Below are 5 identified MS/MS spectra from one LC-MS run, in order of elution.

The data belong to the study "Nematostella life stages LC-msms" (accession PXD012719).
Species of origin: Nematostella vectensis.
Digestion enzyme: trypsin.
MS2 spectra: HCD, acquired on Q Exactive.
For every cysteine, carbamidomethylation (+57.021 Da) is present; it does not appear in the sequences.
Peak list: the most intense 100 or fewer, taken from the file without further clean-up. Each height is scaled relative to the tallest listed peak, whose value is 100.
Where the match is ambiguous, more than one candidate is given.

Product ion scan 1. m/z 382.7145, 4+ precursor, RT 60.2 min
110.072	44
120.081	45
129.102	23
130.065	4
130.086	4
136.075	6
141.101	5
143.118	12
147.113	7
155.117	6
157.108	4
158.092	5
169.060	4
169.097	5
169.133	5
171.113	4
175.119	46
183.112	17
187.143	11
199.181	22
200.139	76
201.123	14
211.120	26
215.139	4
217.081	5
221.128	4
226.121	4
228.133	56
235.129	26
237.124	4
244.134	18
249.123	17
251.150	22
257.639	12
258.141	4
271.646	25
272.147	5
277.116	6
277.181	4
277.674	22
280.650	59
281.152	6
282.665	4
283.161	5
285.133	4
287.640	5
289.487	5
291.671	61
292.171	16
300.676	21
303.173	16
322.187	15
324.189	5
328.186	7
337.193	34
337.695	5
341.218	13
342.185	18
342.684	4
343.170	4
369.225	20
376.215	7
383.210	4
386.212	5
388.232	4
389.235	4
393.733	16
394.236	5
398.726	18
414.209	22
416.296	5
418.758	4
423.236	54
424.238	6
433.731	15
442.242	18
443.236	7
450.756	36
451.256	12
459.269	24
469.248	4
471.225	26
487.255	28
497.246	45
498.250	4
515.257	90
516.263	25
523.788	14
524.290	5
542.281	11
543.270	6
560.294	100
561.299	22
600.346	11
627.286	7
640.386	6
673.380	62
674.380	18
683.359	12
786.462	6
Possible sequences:
1. AREGTINLIHTFR, 0.99
Formula: C67H110N22O19; Precursor mass error: -1.9 ppm
Peak labels: 110.072 = immonium H, 120.081 = immonium F, 157.108 = y1-18, 158.092 = y1-17, 175.119 = y1, 187.143 = int(TI-28), 200.139 = int(IN-28), 211.120 = b2-17, 215.139 = int(TI), 221.128 = int(TF-28), 228.133 = int(IN), 249.123 = int(TF), 251.150 = int(IH), 271.646 = y4-18(2+), 272.147 = y4-18(2+) isotope, 280.650 = y4(2+), 281.152 = y4(2+) isotope, 322.187 = y2, 328.186 = y5-18(2+), 337.193 = y5(2+), 337.695 = y5(2+) isotope, 341.218 = int(INL), 343.170 = int(REG), 386.212 = a4, 393.733 = y6(2+), 394.236 = y6(2+) isotope, 414.209 = b4, 423.236 = y3, 424.238 = y3 isotope, 442.242 = y7-17(2+), 450.756 = y7(2+), 451.256 = y7(2+) isotope, 497.246 = b5-18, 498.250 = b5-18 isotope, 515.257 = b5, 516.263 = b5 isotope, 542.281 = y4-18, 543.270 = y4-17, 560.294 = y4, 561.299 = y4 isotope, 673.380 = y5, 674.380 = y5 isotope, 786.462 = y6

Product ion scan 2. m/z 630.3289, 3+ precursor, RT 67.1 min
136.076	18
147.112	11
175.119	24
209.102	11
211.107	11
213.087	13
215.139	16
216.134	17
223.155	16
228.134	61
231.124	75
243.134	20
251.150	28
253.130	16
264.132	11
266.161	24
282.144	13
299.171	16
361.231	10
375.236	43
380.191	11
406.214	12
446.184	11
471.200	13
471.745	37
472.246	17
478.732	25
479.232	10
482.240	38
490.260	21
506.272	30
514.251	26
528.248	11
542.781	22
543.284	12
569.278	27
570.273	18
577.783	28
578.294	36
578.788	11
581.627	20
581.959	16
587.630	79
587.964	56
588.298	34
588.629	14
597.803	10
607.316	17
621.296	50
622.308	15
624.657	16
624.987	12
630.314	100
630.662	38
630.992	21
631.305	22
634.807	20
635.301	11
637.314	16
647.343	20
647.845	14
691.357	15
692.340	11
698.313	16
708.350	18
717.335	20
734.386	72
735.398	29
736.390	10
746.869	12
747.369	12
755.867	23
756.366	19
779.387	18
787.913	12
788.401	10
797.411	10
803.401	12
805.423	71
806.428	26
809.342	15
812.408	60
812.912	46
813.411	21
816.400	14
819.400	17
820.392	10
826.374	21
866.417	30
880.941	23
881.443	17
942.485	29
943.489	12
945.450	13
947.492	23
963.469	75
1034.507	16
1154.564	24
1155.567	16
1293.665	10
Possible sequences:
1. KHLEINPDHAIMDSLR, 0.99
Formula: C81H133N25O25S; Precursor mass error: +1.2 ppm
Peak labels: 175.119 = y1, 266.161 = b2, 361.231 = b3-18, 375.236 = y3, 380.191 = int(HLE), 471.745 = y8(2+), 472.246 = y8(2+) isotope, 490.260 = y4, 542.781 = b9(2+), 543.284 = b9(2+) isotope, 569.278 = y10-17(2+), 577.783 = y10(2+), 578.294 = b10(2+), 587.630 = y15(3+), 587.964 = y15(3+) isotope, 588.298 = y15(3+) 2nd isotope, 588.629 = y15(3+) 3rd isotope, 621.296 = y5, 624.657 = parent-17(3+), 624.987 = parent-17(3+) isotope, 634.807 = y11(2+), 691.357 = y12(2+), 734.386 = y6, 746.869 = y13-18(2+), 747.369 = y13-18(2+) isotope, 755.867 = y13(2+), 756.366 = y13(2+) isotope, 788.401 = y7-17, 803.401 = y14-18(2+), 805.423 = y7, 806.428 = y7 isotope, 812.408 = y14(2+), 812.912 = y14(2+) isotope, 813.411 = y14(2+) 2nd isotope, 880.941 = y15(2+), 881.443 = y15(2+) isotope, 942.485 = y8, 943.489 = y8 isotope, 947.492 = b8, 1154.564 = y10, 1155.567 = y10 isotope

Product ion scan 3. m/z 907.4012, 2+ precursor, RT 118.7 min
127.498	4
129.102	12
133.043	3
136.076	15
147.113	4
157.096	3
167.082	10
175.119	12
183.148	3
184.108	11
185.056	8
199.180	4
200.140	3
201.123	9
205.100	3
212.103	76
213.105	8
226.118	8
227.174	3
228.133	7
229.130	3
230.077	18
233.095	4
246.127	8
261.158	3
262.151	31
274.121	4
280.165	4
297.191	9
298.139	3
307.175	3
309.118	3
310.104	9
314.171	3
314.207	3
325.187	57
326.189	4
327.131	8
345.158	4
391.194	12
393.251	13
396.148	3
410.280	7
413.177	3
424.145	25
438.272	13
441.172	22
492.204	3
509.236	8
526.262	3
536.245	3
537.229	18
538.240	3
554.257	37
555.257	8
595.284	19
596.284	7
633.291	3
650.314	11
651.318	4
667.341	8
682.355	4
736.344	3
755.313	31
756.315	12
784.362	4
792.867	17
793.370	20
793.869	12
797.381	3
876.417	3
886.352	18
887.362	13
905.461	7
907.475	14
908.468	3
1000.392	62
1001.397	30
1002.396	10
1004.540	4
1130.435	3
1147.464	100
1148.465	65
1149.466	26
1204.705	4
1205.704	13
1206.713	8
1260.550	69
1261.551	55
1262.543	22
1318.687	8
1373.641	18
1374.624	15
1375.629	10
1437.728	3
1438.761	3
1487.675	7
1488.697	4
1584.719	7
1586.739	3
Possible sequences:
1. DNPNLLFNMCGFESR, 0.99
Formula: C77H116N22O25S2; Precursor mass error: -2.5 ppm
Peak labels: 133.043 = immonium C(cam), 175.119 = y1, 184.108 = int(NP-28), 199.180 = int(LL-28), 200.140 = int(NL-28), 212.103 = int(NP), 213.105 = int(NP) isotope, 227.174 = int(LL), 228.133 = int(NL), 230.077 = b2, 261.158 = int(LF), 262.151 = y2, 309.118 = b3-18, 310.104 = b3-17, 325.187 = int(PNL), 326.189 = int(PNL) isotope, 327.131 = b3, 391.194 = y3, 413.177 = a4, 424.145 = b4-17, 438.272 = int(PNLL), 441.172 = b4, 526.262 = a5, 536.245 = b5-18, 537.229 = b5-17, 554.257 = b5, 555.257 = b5 isotope, 595.284 = y5, 596.284 = y5 isotope, 650.314 = b6-17, 651.318 = b6-17 isotope, 667.341 = b6, 755.313 = y6, 756.315 = y6 isotope, 784.362 = y13-17(2+), 792.867 = y13(2+), 793.370 = y13(2+) isotope, 793.869 = y13(2+) 2nd isotope, 797.381 = b7-17, 886.352 = y7, 887.362 = y7 isotope, 1000.392 = y8, 1001.397 = y8 isotope, 1002.396 = y8 2nd isotope, 1130.435 = y9-17, 1147.464 = y9, 1148.465 = y9 isotope, 1149.466 = y9 2nd isotope, 1260.550 = y10, 1261.551 = y10 isotope, 1373.641 = y11, 1487.675 = y12, 1584.719 = y13

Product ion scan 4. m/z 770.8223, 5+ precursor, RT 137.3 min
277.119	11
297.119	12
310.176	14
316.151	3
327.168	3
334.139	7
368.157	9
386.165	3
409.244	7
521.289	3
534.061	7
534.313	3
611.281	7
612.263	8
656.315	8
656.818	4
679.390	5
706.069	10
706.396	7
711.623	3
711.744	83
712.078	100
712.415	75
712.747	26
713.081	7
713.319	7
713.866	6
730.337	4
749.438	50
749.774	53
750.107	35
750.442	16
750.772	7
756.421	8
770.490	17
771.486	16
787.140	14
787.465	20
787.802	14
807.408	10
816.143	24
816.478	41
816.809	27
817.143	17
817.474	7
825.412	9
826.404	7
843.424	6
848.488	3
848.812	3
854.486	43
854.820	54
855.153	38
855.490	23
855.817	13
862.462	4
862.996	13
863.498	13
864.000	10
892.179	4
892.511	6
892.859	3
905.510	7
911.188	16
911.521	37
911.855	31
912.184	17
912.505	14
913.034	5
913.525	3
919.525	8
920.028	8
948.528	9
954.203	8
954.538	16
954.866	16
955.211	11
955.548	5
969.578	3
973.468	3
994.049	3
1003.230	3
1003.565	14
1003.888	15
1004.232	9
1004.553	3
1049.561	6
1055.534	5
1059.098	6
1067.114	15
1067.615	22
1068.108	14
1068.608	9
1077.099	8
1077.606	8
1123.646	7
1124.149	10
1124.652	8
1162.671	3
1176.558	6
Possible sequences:
1. EANASGVTLFEGLDSILPPSRPSGLPLRLPLQDVYK, 0.90
Formula: C174H281N45O53; Precursor mass error: +1.9 ppm
Peak labels: 277.119 = int(FE), 297.119 = b3-18, 310.176 = y2, 316.151 = int(LDS), 334.139 = int(FEG), 368.157 = b4-18, 386.165 = b4, 409.244 = y3, 611.281 = b7-18, 612.263 = b7-17, 679.390 = y18(3+), 711.744 = y19(3+), 712.078 = y19(3+) isotope, 712.415 = y19(3+) 2nd isotope, 712.747 = y19(3+) 3rd isotope, 730.337 = b8, 749.438 = y20(3+), 749.774 = y20(3+) isotope, 750.107 = y20(3+) 2nd isotope, 750.442 = y20(3+) 3rd isotope, 787.140 = y21(3+), 816.143 = y22(3+), 816.478 = y22(3+) isotope, 816.809 = y22(3+) 2nd isotope, 817.143 = y22(3+) 3rd isotope, 825.412 = b9-18, 843.424 = b9, 848.488 = y15(2+), 854.486 = y23(3+), 854.820 = y23(3+) isotope, 855.153 = y23(3+) 2nd isotope, 855.490 = y23(3+) 3rd isotope, 862.462 = y7, 892.179 = y24(3+), 892.511 = y24(3+) isotope, 911.188 = y25(3+), 911.521 = y25(3+) isotope, 911.855 = y25(3+) 2nd isotope, 912.184 = y25(3+) 3rd isotope, 954.203 = y26(3+), 954.538 = y26(3+) isotope, 954.866 = y26(3+) 2nd isotope, 973.468 = b10-17, 1003.230 = y27(3+), 1067.114 = y19(2+), 1067.615 = y19(2+) isotope, 1068.108 = y19(2+) 2nd isotope, 1068.608 = y19(2+) 3rd isotope, 1123.646 = y20(2+), 1124.149 = y20(2+) isotope, 1124.652 = y20(2+) 2nd isotope, 1176.558 = b12

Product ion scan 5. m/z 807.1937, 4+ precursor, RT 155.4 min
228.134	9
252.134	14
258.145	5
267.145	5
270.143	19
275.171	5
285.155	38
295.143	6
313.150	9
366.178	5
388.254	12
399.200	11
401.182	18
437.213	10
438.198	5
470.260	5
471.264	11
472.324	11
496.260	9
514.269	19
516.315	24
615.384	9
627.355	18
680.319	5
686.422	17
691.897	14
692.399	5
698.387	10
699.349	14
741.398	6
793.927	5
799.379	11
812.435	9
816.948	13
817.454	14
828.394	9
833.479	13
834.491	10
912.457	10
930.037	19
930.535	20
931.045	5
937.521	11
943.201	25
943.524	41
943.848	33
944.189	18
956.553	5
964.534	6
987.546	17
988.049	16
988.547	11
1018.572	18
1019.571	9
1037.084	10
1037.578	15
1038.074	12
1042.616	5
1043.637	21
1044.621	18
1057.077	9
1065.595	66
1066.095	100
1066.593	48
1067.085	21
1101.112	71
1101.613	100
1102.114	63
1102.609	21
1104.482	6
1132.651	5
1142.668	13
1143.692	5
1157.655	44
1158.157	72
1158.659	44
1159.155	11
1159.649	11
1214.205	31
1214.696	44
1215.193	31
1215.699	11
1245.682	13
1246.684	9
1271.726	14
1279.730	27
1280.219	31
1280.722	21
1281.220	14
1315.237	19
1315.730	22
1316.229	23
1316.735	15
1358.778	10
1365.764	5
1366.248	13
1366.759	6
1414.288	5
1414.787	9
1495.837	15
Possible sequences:
1. NVANPTAMLLAGVDLLHHLNLGQFAVQIQK, 0.99
Formula: C145H237N41O40S; Precursor mass error: -1.1 ppm
Peak labels: 228.134 = int(LN), 252.134 = int(PTA-18), 258.145 = y2-17, 267.145 = b3-18, 270.143 = int(PTA), 275.171 = y2, 285.155 = b3, 295.143 = int(NPT-18), 313.150 = int(NPT), 388.254 = y3, 399.200 = b4, 401.182 = int(PTAM), 496.260 = b5, 514.269 = int(PTAML), 516.315 = y4, 615.384 = y5, 627.355 = int(PTAMLL), 686.422 = y6, 799.379 = b8, 816.948 = y14(2+), 817.454 = y14(2+) isotope, 833.479 = y7, 912.457 = b9, 930.037 = y16(2+), 930.535 = y16(2+) isotope, 931.045 = y16(2+) 2nd isotope, 943.201 = y26(3+), 987.546 = y17(2+), 988.049 = y17(2+) isotope, 988.547 = y17(2+) 2nd isotope, 1018.572 = y9, 1019.571 = y9 isotope, 1037.084 = y18(2+), 1037.578 = y18(2+) isotope, 1038.074 = y18(2+) 2nd isotope, 1057.077 = y19-17(2+), 1065.595 = y19(2+), 1066.095 = y19(2+) isotope, 1066.593 = y19(2+) 2nd isotope, 1067.085 = y19(2+) 3rd isotope, 1101.112 = y20(2+), 1101.613 = y20(2+) isotope, 1102.114 = y20(2+) 2nd isotope, 1102.609 = y20(2+) 3rd isotope, 1157.655 = y21(2+), 1158.157 = y21(2+) isotope, 1158.659 = y21(2+) 2nd isotope, 1159.155 = y21(2+) 3rd isotope, 1214.205 = y22(2+), 1214.696 = y22(2+) isotope, 1215.193 = y22(2+) 2nd isotope, 1215.699 = y22(2+) 3rd isotope, 1245.682 = y11, 1246.684 = y11 isotope, 1279.730 = y23(2+), 1315.237 = y24(2+), 1315.730 = y24(2+) isotope, 1316.229 = y24(2+) 2nd isotope, 1316.735 = y24(2+) 3rd isotope, 1358.778 = y12, 1365.764 = y25(2+), 1414.288 = y26(2+), 1414.787 = y26(2+) isotope, 1495.837 = y13